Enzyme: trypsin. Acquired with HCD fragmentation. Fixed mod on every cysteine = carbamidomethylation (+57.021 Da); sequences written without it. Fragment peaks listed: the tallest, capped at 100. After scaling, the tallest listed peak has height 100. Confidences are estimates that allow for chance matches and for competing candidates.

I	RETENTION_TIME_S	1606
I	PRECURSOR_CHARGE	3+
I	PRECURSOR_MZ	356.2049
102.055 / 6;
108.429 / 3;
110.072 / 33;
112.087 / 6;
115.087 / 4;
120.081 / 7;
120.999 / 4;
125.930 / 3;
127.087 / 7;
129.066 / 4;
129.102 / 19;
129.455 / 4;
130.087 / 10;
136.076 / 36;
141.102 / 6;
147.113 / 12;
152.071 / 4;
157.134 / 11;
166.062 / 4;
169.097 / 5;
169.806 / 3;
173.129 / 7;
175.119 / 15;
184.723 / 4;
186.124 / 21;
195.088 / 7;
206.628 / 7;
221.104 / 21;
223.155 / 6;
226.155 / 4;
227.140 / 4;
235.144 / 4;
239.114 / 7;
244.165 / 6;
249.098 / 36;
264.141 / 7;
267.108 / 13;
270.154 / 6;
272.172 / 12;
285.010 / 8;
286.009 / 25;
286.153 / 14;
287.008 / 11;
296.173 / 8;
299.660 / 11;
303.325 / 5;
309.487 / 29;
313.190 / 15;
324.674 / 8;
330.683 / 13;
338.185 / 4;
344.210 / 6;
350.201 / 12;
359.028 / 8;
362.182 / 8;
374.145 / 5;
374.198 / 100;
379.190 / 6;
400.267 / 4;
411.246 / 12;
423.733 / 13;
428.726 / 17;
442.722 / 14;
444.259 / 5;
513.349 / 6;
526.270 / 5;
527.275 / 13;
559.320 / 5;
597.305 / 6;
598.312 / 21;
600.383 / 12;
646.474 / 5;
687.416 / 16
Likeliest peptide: EHISSLRPK (99%)
Calculated monoisotopic mass: 1065.5931 Da
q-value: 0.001
Specificity: one end was not made by the enzyme
Residues whose order the peaks leave open: none
Fragment annotation: 102.055 a1; 110.072 immonium H; 112.087 immonium R-NH3; 129.102 y1-H2O; 130.087 y1-NH3; 147.113 y1; 226.155 y2-H2O; 227.140 y2-NH3; 239.114 a2; 244.165 y2; 249.098 b2-H2O; 267.108 b2; 313.190 y8+++; 344.210 y6++; 350.201 prec-H2O+++; 362.182 b3-H2O; 400.267 y3; 444.259 int SSLR; 513.349 y4; 600.383 y5; 687.416 y6